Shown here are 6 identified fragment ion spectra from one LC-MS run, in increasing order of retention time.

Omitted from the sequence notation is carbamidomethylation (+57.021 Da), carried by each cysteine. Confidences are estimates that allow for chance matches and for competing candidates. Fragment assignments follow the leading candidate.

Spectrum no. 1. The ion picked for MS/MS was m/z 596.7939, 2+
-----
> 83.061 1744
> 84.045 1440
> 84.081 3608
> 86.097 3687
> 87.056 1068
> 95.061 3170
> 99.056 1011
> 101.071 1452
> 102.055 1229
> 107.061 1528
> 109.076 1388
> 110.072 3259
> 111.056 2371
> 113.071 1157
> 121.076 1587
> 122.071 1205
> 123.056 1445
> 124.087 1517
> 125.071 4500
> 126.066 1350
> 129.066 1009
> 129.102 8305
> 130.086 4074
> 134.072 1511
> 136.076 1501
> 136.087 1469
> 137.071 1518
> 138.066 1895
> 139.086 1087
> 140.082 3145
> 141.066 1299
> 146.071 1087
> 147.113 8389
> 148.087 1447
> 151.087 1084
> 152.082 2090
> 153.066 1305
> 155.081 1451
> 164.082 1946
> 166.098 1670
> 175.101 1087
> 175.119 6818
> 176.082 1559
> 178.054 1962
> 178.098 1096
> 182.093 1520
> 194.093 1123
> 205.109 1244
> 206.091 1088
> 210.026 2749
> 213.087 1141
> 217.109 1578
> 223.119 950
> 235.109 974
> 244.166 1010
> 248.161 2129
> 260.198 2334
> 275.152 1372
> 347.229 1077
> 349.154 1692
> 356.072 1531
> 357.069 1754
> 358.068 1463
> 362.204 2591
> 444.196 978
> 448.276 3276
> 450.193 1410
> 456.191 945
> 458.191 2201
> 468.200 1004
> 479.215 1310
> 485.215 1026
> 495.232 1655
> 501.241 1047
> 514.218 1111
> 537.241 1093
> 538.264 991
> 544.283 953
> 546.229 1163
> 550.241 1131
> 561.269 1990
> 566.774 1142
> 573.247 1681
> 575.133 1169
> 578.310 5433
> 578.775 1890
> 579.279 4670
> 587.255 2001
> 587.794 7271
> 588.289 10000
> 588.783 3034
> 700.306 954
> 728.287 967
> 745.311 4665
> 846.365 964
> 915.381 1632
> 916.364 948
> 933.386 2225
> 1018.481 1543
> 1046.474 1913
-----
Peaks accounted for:
y1 +K 147.113
y2 +L 260.198
y3 +S 347.229
y4 +T 448.276
b4 501.241
b6 +ED 745.311
b7 +T 846.365
b8 +S 933.386
b9 +L 1046.474
y1-18 129.102
y1-17 130.086
b6-17 728.287
b8-18 915.381
b8-17 916.364
b8-18^2+ 458.191
a1 101.071
a9 1018.481
immonium E-18 84.045
immonium K-17 84.081
immonium L/I 86.097
immonium E 102.055
Best hit: QSREEDTSLK, probability 99%

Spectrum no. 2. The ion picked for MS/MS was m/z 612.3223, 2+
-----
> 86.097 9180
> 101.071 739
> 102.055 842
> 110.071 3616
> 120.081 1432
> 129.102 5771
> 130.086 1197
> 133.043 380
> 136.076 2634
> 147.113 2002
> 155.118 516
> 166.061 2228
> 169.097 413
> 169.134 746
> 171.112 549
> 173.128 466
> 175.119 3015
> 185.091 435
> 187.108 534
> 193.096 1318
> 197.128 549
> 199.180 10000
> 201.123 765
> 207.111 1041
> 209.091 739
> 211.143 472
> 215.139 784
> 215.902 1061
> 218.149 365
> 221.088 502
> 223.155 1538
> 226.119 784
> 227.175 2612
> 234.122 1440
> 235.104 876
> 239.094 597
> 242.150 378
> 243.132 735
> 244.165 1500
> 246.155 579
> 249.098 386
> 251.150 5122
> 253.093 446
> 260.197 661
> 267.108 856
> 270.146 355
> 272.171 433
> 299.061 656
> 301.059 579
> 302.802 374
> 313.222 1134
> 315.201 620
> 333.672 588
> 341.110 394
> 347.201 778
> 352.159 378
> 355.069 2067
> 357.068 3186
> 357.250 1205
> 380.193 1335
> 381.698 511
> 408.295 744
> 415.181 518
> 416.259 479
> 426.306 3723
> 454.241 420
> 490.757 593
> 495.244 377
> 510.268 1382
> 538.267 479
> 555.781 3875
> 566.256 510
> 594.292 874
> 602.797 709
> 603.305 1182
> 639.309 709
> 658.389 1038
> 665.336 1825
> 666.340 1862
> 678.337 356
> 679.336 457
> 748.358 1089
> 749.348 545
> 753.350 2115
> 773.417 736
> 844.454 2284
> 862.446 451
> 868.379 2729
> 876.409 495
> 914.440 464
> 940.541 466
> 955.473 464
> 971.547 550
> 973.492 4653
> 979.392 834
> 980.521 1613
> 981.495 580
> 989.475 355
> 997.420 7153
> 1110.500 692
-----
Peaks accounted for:
y1 +R 175.119
y3 +LQ 416.259
y5 +LE 658.389
y6 +D 773.417
y7 +A 844.454
y8 +E 973.492
y9^2+ +H 555.781
b2 +LH 251.150
b3 +E 380.193
b5 +AD 566.256
b6 +L 679.336
y8-18 955.473
a2 223.155
immonium L/I 86.097
immonium Q 101.071
immonium E 102.055
immonium H 110.071
Best hit: LHEADLELQR, probability 99%
Likely co-fragmented peptide: LIEDNEYTAR, 2+, precursor 612.30. Ions: b2 227.175, y2 246.155, y3 347.201, y4 510.268, y5 639.309, y6 753.350, y7 868.379, y8 997.420, y9 1110.500

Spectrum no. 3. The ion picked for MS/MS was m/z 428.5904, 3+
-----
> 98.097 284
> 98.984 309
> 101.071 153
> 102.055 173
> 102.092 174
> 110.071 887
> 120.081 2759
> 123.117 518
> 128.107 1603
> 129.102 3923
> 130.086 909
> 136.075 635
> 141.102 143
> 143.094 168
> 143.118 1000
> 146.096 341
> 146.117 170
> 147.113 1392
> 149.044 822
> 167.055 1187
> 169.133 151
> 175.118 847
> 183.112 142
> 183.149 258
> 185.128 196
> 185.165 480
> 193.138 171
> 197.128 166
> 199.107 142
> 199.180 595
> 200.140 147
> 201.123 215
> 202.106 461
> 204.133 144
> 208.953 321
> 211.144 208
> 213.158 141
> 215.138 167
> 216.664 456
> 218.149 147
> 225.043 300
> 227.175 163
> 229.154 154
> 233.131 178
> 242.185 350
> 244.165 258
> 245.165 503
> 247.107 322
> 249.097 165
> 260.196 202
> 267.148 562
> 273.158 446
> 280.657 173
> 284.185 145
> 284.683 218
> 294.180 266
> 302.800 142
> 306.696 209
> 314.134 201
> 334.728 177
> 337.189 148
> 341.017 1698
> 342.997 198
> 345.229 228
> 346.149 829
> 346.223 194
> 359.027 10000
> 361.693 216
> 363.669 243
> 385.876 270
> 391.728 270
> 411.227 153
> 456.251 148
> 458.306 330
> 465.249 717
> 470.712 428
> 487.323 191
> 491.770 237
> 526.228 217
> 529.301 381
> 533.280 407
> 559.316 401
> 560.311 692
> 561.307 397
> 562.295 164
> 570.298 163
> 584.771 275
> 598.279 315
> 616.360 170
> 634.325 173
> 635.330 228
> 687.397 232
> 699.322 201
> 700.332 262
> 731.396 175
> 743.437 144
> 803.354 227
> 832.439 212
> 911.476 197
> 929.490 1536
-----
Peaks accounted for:
y1 +K 147.113
y2 +L 260.196
y4 +NL 487.323
y4^2+ 244.165
y5 +E 616.360
y6 +D 731.396
y7 +T 832.439
y8 +P 929.490
y8^2+ 465.249
y9^2+ +K 529.301
b2 +IL 227.175
b8 911.476
y1-18 129.102
y1-17 130.086
y2-18 242.185
b3-18^2+ 169.133
b4-17^2+ 218.149
a2 199.180
immonium E 102.055
Best hit: ILKPTDENLLK, probability 90%

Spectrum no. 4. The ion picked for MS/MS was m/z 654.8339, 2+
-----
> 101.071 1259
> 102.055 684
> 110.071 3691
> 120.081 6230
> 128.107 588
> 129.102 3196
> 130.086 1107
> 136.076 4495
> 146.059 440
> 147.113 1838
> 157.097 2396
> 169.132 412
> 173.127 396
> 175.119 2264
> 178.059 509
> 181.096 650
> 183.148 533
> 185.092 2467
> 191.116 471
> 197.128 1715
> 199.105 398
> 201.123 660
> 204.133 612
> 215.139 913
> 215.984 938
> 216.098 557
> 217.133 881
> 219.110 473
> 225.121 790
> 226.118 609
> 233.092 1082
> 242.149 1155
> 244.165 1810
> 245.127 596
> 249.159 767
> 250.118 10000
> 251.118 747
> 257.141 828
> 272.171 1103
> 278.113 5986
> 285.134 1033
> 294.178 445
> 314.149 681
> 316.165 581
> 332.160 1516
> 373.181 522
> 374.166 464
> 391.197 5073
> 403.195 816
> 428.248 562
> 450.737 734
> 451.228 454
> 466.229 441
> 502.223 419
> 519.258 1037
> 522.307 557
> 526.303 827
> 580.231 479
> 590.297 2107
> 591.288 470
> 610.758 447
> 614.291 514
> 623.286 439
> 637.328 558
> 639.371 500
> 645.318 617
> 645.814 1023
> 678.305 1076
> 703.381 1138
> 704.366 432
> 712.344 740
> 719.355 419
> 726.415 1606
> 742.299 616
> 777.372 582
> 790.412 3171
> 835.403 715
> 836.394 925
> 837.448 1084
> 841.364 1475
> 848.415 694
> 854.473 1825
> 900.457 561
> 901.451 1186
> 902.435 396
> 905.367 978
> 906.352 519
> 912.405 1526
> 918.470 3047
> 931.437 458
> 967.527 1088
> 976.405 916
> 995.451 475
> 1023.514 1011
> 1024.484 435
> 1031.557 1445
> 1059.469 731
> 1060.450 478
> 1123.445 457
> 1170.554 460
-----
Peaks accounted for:
y1 +K 147.113
y2 +P 244.165
y5 +AQM(+15.99) 590.297
y6 +L 703.381
y9 +IQS 1031.557
b2 +NY 278.113
b3 +I 391.197
b4 +Q 519.258
b7 +SLA 790.412
b8 +Q 918.470
y1-18 129.102
y1-17 130.086
y7-64 726.415
y8-64 854.473
y8-18^2+ 450.737
y8-17^2+ 451.228
b3-18 373.181
b3-17 374.166
b4-17 502.223
b8-18 900.457
b8-17 901.451
a2 250.118
immonium Q 101.071
immonium Y 136.076
Best hit: NYIQSLAQM(+15.99)PK, probability 99%

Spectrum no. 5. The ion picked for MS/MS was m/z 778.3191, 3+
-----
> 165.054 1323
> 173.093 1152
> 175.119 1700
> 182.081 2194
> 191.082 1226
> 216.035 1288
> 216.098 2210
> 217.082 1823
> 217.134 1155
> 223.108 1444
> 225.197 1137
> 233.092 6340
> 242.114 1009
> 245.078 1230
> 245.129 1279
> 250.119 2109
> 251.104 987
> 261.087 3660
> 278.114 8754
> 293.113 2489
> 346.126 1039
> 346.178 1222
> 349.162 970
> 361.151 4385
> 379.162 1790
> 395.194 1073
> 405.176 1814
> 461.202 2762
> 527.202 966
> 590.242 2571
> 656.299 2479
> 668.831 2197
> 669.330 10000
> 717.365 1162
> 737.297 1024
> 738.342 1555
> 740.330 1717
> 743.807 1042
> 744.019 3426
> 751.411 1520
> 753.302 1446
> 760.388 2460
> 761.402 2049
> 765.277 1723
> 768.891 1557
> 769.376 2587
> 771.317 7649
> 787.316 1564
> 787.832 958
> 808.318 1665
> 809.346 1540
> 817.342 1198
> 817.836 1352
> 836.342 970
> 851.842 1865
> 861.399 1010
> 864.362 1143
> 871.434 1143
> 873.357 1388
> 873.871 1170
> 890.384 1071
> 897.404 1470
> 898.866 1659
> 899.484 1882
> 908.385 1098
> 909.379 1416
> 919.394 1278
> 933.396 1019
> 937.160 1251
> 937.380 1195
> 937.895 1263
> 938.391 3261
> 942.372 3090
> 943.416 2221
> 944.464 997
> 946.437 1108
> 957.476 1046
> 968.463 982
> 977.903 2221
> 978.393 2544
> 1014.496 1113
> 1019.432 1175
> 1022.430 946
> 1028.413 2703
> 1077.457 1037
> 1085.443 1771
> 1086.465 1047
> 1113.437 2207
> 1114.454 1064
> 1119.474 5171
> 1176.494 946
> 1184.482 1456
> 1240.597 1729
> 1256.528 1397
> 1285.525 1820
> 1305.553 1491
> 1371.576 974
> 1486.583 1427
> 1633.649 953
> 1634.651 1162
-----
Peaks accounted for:
y1 +Y 182.081
y4 +TDE 527.202
y6 +PF 771.317
y7 +H 908.385
y8 +N 1022.430
y9 +P 1119.474
y10 +H 1256.528
y11 +D 1371.576
y12 +D 1486.583
y12^2+ 743.807
y13 +F 1633.649
y13^2+ 817.342
y14^2+ +Y 898.866
y15^2+ +S 942.372
y16^2+ +A 977.903
y17^2+ +T 1028.413
y18^2+ +N 1085.443
b2 +YN 278.114
b3 +T 379.162
y2-18 293.113
y6-18 753.302
y7-18 890.384
y13-18^2+ 808.318
y17-18^2+ 1019.432
b2-17 261.087
b3-18 361.151
a2 250.119
internal TDE 346.126
internal PFT 346.178
internal HPN 349.162
internal PFTD 461.202
internal PFTDE 590.242
y13^2+ iso1 817.836
y13 iso1 1634.651
Best hit: YNTASYFDDHPNHPFTDEY, probability 99%

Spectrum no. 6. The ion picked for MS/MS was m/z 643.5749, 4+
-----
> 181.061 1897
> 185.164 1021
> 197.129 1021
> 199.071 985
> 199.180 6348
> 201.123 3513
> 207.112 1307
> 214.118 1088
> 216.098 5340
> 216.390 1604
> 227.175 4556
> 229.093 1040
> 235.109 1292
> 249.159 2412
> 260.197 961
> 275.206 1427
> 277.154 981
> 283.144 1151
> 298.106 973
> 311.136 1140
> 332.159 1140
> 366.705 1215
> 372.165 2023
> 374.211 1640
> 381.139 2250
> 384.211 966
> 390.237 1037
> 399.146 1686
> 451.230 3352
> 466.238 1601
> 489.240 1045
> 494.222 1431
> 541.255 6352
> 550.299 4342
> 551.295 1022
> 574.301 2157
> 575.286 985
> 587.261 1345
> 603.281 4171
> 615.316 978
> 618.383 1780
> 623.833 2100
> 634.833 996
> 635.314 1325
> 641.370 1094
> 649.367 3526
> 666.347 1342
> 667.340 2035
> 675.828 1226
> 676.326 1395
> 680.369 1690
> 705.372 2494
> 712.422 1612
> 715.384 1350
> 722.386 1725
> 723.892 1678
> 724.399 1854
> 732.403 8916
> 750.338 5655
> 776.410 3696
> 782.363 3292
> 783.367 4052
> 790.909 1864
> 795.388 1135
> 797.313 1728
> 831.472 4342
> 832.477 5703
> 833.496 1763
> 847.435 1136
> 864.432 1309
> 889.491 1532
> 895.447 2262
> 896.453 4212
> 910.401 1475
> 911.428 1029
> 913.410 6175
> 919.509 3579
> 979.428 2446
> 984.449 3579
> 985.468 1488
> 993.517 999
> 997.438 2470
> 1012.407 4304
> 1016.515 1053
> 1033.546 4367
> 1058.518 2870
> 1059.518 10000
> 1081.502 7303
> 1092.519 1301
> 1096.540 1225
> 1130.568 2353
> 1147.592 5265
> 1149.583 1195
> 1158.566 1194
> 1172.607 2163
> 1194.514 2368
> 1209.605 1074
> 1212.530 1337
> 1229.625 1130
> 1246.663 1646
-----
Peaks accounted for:
y2 +KK 275.206
y5 +ETL 618.383
y7 +VD 832.477
y8 +S 919.509
y9 +N 1033.546
y10 +N 1147.592
y10^2+ 574.301
y11 +V 1246.663
y11^2+ 623.833
y12^2+ +L 680.369
y13^2+ +S 723.892
b2 +SQ 216.098
b5 +YAH 587.261
b8 +YFD 1012.407
b10 +LS 1212.530
y9-17 1016.515
y10-17 1130.568
y11-17 1229.625
y11-17^2+ 615.316
y13-17^2+ 715.384
b2-17 199.071
b10-18 1194.514
b16-17^2+ 911.428
internal YAH 372.165
y13^2+ iso1 724.399
Best hit: SQYAHYFDLSLVNNSVDETLKK, probability 99%

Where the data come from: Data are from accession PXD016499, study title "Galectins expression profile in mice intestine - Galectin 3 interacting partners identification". Species of origin: Mus musculus. The digestion used trypsin. Fragmentation mode: HCD.